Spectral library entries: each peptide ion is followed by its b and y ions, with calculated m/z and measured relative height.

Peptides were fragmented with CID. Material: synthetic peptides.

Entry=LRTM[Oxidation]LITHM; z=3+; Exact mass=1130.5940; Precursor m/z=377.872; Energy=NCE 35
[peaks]
150.058,71 <y1>; 251.128,89 <y4++>; 259.641,196 <b4++>; 270.192,196 <b2>; 287.117,54 <y2>; 307.670,71 <y5++>;
316.183,357 <b5++>; 371.240,125 <b3>; 388.165,553 <y3>; 423.249,18 <b7++>; 431.712,446 <y7++>; 491.779,196 <b8++>;
501.249,999 <y4>; 509.762,196 <y8++>; 518.276,268 <b4>; 614.333,196 <y5>; 631.360,285 <b5>
END

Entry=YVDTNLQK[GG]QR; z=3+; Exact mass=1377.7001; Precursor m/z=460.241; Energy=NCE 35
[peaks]
175.119,10 <y1>; 263.139,180 <b2>; 273.161,10 <y3++>; 303.178,50 <y2>; 337.191,10 <y4++>; 378.166,10 <b3>;
393.733,30 <y5++>; 450.754,20 <y6++>; 501.278,80 <y7++>; 545.315,90 <y3>; 558.791,999 <y8++>; 593.257,40 <b5>;
608.326,160 <y9++>; 673.374,50 <y4>; 706.341,10 <b6>
END

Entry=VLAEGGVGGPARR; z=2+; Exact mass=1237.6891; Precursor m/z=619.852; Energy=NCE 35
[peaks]
175.119,40 <y1>; 213.160,100 <b2>; 284.197,50 <b3>; 356.714,30 <y7++>; 385.225,40 <y8++>; 413.736,999 <y9++>;
470.261,20 <b5>; 478.257,60 <y10++>; 499.310,60 <y4>; 513.776,110 <y11++>; 527.282,60 <b6>; 532.796,20 <b12++>;
556.331,90 <y5>; 570.318,130 <y12++>; 613.353,70 <y6>; 683.372,20 <b8>; 712.421,20 <y7>; 769.443,20 <y8>;
826.464,50 <y9>; 955.507,30 <y10>; 1026.544,20 <y11>; 1064.585,260 <b12>
END